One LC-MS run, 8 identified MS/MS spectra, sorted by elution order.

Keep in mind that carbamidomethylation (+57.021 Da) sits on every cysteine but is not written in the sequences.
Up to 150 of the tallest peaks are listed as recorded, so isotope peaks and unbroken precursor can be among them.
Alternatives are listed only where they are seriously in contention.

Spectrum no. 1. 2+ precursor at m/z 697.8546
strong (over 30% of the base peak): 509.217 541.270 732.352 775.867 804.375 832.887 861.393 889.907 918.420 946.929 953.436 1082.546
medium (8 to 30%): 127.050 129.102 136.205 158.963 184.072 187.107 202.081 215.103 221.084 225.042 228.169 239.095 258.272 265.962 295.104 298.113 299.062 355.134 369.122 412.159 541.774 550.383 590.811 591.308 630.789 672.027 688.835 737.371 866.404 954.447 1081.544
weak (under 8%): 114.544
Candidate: DVVKSEHEQAPR
Estimated confidence: high
Not ruled out: n/a
Ions assigned: a2+ at 187.107, b2+ at 215.103, y9++ at 541.270, y9++ iso1 at 541.774, y10++ at 590.811, y10++ iso1 at 591.308, y6+ at 737.371, y7+ at 866.404, y8+ at 953.436, y8+ iso1 at 954.447, y9+ at 1081.544

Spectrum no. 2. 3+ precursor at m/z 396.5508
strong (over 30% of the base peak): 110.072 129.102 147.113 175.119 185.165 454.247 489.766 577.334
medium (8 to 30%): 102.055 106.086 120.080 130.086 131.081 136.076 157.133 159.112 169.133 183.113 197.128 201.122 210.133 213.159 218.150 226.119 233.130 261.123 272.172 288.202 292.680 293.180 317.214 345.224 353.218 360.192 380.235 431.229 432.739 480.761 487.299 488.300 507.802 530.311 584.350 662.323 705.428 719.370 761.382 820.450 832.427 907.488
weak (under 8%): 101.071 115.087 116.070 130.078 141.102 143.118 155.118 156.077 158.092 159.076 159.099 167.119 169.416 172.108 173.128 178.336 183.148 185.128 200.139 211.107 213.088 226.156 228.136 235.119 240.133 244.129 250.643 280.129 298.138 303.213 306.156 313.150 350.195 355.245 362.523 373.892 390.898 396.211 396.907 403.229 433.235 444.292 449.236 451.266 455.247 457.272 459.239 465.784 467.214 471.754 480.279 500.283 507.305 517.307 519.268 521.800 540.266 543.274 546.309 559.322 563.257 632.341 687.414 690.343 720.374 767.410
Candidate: LNQLSDDVKR
Estimated confidence: high
Not ruled out: n/a
Ions assigned: imm(Q) at 101.071, y1-NH3+ at 158.092, y1+ at 175.119, a2+ at 200.139, b2-NH3+ at 211.107, b2+ at 228.136, y4-NH3++ at 250.643, y2+ at 303.213, y6++ at 360.192, b4-H2O+ at 451.266, y8-H2O++ at 471.754, y8++ at 480.761, y4-NH3+ at 500.283, y4+ at 517.307, y5+ at 632.341, y6+ at 719.370, y6+ iso1 at 720.374

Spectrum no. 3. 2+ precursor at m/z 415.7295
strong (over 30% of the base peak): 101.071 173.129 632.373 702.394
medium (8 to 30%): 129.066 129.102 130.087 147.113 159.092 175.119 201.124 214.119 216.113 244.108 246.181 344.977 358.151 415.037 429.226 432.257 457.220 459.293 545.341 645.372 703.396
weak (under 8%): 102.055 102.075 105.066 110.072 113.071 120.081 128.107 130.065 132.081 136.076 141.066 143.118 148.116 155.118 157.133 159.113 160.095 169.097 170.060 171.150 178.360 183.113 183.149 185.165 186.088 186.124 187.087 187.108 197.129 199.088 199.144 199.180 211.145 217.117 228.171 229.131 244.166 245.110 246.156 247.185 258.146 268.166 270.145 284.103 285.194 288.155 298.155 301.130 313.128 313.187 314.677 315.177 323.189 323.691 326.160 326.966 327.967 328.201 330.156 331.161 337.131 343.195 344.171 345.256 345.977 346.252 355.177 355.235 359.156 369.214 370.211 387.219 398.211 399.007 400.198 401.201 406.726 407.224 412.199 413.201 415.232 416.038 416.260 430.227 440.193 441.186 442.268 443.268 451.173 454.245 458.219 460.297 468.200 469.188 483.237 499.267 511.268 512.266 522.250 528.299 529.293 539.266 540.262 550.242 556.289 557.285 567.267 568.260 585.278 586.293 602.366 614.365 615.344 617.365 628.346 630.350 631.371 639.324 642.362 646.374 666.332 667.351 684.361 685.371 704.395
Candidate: GAGWNVVK
Estimated confidence: very high
Not ruled out: n/a
Ions assigned: a2+ at 101.071, a2+ iso1 at 102.075, b2+ at 129.066, y1-H2O+ at 129.102, y1-NH3+ at 130.087, y1+ at 147.113, y1+ iso1 at 148.116, imm(W) at 159.092, imm(W) iso1 at 160.095, b3+ at 186.088, y2-H2O+ at 228.171, y2+ at 246.181, y2+ iso1 at 247.185, NVV internal at 313.187, y5-NH3++ at 314.677, y5-NH3++ iso1 at 315.177, y5++ at 323.189, y5++ iso1 at 323.691, GWN internal at 358.151, GWN internal iso1 at 359.156, y7++ at 387.219, WNV internal at 400.198, WNV internal iso1 at 401.201, p-H2O++ at 406.726, p-H2O++ iso1 at 407.224, y4-NH3+ at 442.268, y4-NH3+ iso1 at 443.268, GWNV internal at 457.220, GWNV internal iso1 at 458.219, y4+ at 459.293, y4+ iso1 at 460.297, b5-H2O+ at 468.200, b5-NH3+ at 469.188, WNVV internal at 499.267, a6+ at 557.285, b6-H2O+ at 567.267, b6+ at 585.278, y5-NH3+ at 628.346, y5+ at 645.372, y5+ iso1 at 646.374, b7-H2O+ at 666.332, y6-NH3+ at 685.371, y6+ at 702.394, y6+ iso1 at 703.396, y6+ iso2 at 704.395

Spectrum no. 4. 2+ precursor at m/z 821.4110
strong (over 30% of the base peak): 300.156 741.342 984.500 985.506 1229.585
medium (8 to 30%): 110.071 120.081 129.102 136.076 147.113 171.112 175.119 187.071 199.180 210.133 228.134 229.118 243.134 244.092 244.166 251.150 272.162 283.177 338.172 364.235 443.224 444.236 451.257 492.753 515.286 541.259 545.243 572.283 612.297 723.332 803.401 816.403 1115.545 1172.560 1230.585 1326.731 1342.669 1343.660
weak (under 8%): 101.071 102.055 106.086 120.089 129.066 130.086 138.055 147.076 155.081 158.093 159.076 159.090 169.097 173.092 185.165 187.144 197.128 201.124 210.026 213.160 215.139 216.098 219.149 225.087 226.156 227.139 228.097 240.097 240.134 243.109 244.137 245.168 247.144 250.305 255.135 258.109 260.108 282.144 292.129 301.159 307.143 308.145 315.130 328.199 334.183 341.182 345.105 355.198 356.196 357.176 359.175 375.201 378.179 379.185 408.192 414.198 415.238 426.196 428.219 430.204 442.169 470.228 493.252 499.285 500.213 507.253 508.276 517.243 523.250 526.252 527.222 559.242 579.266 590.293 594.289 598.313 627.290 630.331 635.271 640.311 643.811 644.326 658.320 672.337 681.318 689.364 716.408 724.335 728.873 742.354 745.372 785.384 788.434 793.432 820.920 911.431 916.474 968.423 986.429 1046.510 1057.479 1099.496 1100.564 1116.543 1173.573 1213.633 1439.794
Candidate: GEILGGMPAATEAAEPK
Estimated confidence: very high
Not ruled out: n/a
Ions assigned: imm(E) at 102.055, y1-H2O+ at 129.102, y1-NH3+ at 130.086, y1+ at 147.113, AT-H2O internal at 155.081, a2+ at 159.076, PA internal at 169.097, LG internal at 171.112, AT internal at 173.092, b2+ at 187.071, EI-CO internal at 215.139, y2-H2O+ at 226.156, y2-NH3+ at 227.139, LGG internal at 228.134, PAA internal at 240.134, EI internal at 243.134, y2+ at 244.166, y2+ iso1 at 245.168, a3+ at 272.162, b3-H2O+ at 282.144, b3+ at 300.156, b3+ iso1 at 301.159, PAAT internal at 341.182, y3-H2O+ at 355.198, LGGM internal at 359.175, PAATE internal at 470.228, y10++ at 492.753, y10++ iso1 at 493.252, y5+ at 515.286, PAATEA internal at 541.259, y6-NH3+ at 627.290, a7+ at 630.331, b7-H2O+ at 640.311, y6+ at 644.326, b7+ at 658.320, y7+ at 745.372, y8+ at 816.403, y10+ at 984.500, y10+ iso1 at 985.506, y11+ at 1115.545, y11+ iso1 at 1116.543, y12+ at 1172.560, y12+ iso1 at 1173.573, y13+ at 1229.585, y13+ iso1 at 1230.585, y14+ at 1342.669

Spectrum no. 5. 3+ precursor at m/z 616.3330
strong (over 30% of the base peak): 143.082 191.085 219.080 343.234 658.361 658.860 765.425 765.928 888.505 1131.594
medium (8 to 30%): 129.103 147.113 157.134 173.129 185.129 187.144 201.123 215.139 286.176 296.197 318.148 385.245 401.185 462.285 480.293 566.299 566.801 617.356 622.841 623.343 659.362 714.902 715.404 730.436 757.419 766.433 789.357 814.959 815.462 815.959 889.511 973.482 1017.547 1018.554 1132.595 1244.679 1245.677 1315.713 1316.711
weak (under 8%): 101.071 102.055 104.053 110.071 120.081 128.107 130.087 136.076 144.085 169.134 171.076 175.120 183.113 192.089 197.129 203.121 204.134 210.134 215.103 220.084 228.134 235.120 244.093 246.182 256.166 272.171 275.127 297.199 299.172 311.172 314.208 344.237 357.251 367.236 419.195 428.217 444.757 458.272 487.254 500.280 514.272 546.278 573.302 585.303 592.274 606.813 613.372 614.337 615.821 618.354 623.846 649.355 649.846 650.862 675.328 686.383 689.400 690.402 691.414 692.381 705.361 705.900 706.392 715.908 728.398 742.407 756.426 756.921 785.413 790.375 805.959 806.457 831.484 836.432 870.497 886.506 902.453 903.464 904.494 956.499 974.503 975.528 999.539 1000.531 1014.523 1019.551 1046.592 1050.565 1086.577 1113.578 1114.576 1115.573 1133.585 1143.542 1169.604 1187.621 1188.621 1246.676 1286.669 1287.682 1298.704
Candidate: SMVTIALNEGTLHHPVK
Estimated confidence: very high
Not ruled out: n/a
Ions assigned: imm(E) at 102.055, imm(M) at 104.053, imm(H) at 110.071, y1-H2O+ at 129.103, y1-NH3+ at 130.087, y1+ at 147.113, IA-CO internal at 157.134, PV-CO internal at 169.134, VT-CO internal at 173.129, VT-H2O internal at 183.113, IA internal at 185.129, TI-CO internal at 187.144, a2+ at 191.085, a2+ iso1 at 192.089, PV internal at 197.129, VT internal at 201.123, TI internal at 215.139, b2+ at 219.080, b2+ iso1 at 220.084, LN internal at 228.134, HP internal at 235.120, NE internal at 244.093, y2+ at 246.182, HH internal at 275.127, TIA internal at 286.176, VTI-H2O internal at 296.197, VTI-H2O internal iso1 at 297.199, ALN internal at 299.172, VTI internal at 314.208, b3+ at 318.148, y3+ at 343.234, y3+ iso1 at 344.237, VTIA internal at 385.245, b4-H2O+ at 401.185, b4+ at 419.195, ALNE internal at 428.217, y8++ at 444.757, y4-H2O+ at 462.285, y4+ at 480.293, b5-H2O+ at 514.272, y10++ at 566.299, y10++ iso1 at 566.801, b6-H2O+ at 585.303, y11++ at 622.841, y11++ iso1 at 623.343, y11++ iso2 at 623.846, y12-H2O++ at 649.355, y12-NH3++ at 649.846, y12++ at 658.361, y12++ iso1 at 658.860, y12++ iso2 at 659.362, y13-H2O++ at 705.900, y13-NH3++ at 706.392, y13++ at 714.902, y13++ iso1 at 715.404, y13++ iso2 at 715.908, y6+ at 730.436, y14-H2O++ at 756.426, y14-H2O++ iso1 at 756.921, y14++ at 765.425, y14++ iso1 at 765.928, y14++ iso2 at 766.433, y15-H2O++ at 805.959, y15-H2O++ iso1 at 806.457, y15++ at 814.959, y15++ iso1 at 815.462, y15++ iso2 at 815.959, y7+ at 831.484, y8-H2O+ at 870.497, y8+ at 888.505, y8+ iso1 at 889.511, y9-H2O+ at 999.539, y9+ at 1017.547, y9+ iso1 at 1018.554, y9+ iso2 at 1019.551, y10-H2O+ at 1113.578, y10+ at 1131.594, y10+ iso1 at 1132.595, y11+ at 1244.679, y11+ iso1 at 1245.677, y11+ iso2 at 1246.676, y12+ at 1315.713, y12+ iso1 at 1316.711

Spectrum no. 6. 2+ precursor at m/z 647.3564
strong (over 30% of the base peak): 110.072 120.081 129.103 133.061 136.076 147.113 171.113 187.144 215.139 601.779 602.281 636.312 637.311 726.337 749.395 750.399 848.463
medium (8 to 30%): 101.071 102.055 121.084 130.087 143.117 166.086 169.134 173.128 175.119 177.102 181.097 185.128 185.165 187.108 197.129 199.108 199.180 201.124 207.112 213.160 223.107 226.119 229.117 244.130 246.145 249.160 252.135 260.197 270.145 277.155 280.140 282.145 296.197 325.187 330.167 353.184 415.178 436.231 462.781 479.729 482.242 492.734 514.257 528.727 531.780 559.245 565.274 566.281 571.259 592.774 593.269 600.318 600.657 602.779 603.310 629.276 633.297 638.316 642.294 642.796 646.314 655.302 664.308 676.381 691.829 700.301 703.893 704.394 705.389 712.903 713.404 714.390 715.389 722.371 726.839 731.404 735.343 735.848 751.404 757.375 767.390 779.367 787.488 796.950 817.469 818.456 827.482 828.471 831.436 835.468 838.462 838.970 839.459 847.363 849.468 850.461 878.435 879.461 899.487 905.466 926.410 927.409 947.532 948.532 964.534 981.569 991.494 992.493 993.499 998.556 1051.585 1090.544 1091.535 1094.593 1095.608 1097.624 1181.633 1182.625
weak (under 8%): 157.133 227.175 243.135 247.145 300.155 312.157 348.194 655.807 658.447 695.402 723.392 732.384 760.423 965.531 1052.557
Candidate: ELSFLNSGVSIK
Estimated confidence: very high
Not ruled out: n/a
Ions assigned: a1+ at 102.055, imm(F) at 120.081, imm(F) iso1 at 121.084, y1-H2O+ at 129.103, y1-NH3+ at 130.087, y1+ at 147.113, a2+ at 215.139, b2+ at 243.135, y2+ at 260.197, b3-H2O+ at 312.157, b3+ at 330.167, y7+ at 704.394, y8+ at 817.469, y9-NH3+ at 947.532, y9-NH3+ iso1 at 948.532, y9+ at 964.534, y9+ iso1 at 965.531, y10+ at 1051.585

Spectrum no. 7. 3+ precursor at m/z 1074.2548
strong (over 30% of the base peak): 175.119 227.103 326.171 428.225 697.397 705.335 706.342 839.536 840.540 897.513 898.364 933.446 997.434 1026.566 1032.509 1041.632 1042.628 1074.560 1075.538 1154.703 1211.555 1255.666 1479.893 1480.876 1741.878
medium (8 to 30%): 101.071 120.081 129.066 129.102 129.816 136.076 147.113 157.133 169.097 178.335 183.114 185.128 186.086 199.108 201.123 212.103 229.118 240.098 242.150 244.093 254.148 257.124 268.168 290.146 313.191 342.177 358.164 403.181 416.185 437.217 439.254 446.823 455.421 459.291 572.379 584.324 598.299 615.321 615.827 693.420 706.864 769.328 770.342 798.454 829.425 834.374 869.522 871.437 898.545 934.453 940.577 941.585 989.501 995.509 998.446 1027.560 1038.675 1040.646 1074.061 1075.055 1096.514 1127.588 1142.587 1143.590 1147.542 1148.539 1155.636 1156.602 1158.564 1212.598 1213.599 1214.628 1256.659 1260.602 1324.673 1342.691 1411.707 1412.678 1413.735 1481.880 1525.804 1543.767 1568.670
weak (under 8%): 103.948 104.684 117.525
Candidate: AISATVVHTDFISAEQAPEVLTTPAVLQALK
Estimated confidence: high
Not ruled out: n/a
Ions assigned: imm(Q) at 101.071, imm(F) at 120.081, y1-H2O+ at 129.102, y1+ at 147.113, a2+ at 157.133, b2+ at 185.128, b3-H2O+ at 254.148, PEV internal at 326.171, PEVL internal at 439.254, y4+ at 459.291, y5+ at 572.379, y8+ at 839.536, y8+ iso1 at 840.540, b17++ at 871.437, y9+ at 940.577, y9+ iso1 at 941.585, b10+ at 995.509, y10+ at 1041.632, y10+ iso1 at 1042.628, b11+ at 1142.587, b11+ iso1 at 1143.590, y11+ at 1154.703, b12+ at 1255.666, b12+ iso1 at 1256.659, b13-H2O+ at 1324.673, b13+ at 1342.691, b14+ at 1413.735, y14+ at 1479.893, b17+ at 1741.878

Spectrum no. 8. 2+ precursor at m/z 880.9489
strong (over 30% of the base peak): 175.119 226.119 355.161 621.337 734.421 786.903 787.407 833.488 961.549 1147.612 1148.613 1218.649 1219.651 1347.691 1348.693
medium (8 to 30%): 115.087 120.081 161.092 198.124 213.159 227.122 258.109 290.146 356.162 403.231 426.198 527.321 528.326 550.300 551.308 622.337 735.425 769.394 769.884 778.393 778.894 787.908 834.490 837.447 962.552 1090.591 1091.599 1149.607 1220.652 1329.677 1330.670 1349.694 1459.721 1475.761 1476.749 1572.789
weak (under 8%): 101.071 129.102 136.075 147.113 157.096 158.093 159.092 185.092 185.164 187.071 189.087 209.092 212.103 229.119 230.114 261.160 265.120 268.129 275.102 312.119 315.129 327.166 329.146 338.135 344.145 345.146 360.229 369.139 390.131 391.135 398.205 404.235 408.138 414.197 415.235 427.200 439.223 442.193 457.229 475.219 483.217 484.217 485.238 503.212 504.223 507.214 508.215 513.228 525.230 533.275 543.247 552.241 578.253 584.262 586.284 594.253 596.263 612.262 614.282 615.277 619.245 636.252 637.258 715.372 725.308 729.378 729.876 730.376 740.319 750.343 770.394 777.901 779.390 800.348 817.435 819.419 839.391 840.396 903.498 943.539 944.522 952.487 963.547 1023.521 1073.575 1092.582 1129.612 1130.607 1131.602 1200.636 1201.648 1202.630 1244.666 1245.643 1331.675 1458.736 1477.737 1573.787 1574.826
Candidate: TSPQEAGEQVLAFLDR
Estimated confidence: high
Not ruled out: n/a
Ions assigned: imm(Q) at 101.071, imm(F) at 120.081, SP-CO internal at 157.096, y1-NH3+ at 158.093, a2+ at 161.092, y1+ at 175.119, SP internal at 185.092, VL-CO internal at 185.164, GE internal at 187.071, b2+ at 189.087, PQ-CO internal at 198.124, VL internal at 213.159, PQ internal at 226.119, PQ internal iso1 at 227.122, LD internal at 229.119, QE-CO internal at 230.114, QE internal at 258.109, FL internal at 261.160, b3-H2O+ at 268.129, y2+ at 290.146, GEQ internal at 315.129, QEA internal at 329.146, PQE internal at 355.161, PQE internal iso1 at 356.162, y3+ at 403.231, y3+ iso1 at 404.235, b4+ at 414.197, PQEA internal at 426.198, PQEA internal iso1 at 427.200, SPQE internal at 442.193, PQEAG internal at 483.217, b5-H2O+ at 525.230, y4-NH3+ at 533.275, y4+ at 550.300, y4+ iso1 at 551.308, a6+ at 586.284, b6-H2O+ at 596.263, PQEAGE internal at 612.262, b6+ at 614.282, y5+ at 621.337, y5+ iso1 at 622.337, y13-H2O++ at 729.378, y13-H2O++ iso1 at 729.876, y13-H2O++ iso2 at 730.376, y6+ at 734.421, y6+ iso1 at 735.425, y14-H2O++ at 777.901, y14-NH3++ at 778.393, y14-NH3++ iso1 at 778.894, y14-NH3++ iso2 at 779.390, y14++ at 786.903, y14++ iso1 at 787.407, y14++ iso2 at 787.908, b8+ at 800.348, y7+ at 833.488, y7+ iso1 at 834.490, y8-H2O+ at 943.539, y8-NH3+ at 944.522, y8+ at 961.549, y8+ iso1 at 962.552, y8+ iso2 at 963.547, y9+ at 1090.591, y9+ iso1 at 1091.599, y10+ at 1147.612, y10+ iso1 at 1148.613, y10+ iso2 at 1149.607, y11-H2O+ at 1200.636, y11-H2O+ iso1 at 1201.648, y11+ at 1218.649, y11+ iso1 at 1219.651, y11+ iso2 at 1220.652, y12-H2O+ at 1329.677, y12-NH3+ at 1330.670, y12-NH3+ iso1 at 1331.675, y12+ at 1347.691, y12+ iso1 at 1348.693, y12+ iso2 at 1349.694, y13-NH3+ at 1458.736, y13+ at 1475.761

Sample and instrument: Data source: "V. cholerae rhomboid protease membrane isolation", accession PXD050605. The origin of the sample is Vibrio cholerae O1 biovar El Tor str. N16961. Conditions of this sample: strain: N16961; material: membrane fraction; fraction: gel band 10. The protein sample was treated with trypsin for digestion. The instrument in this experiment was Orbitrap Fusion Lumos.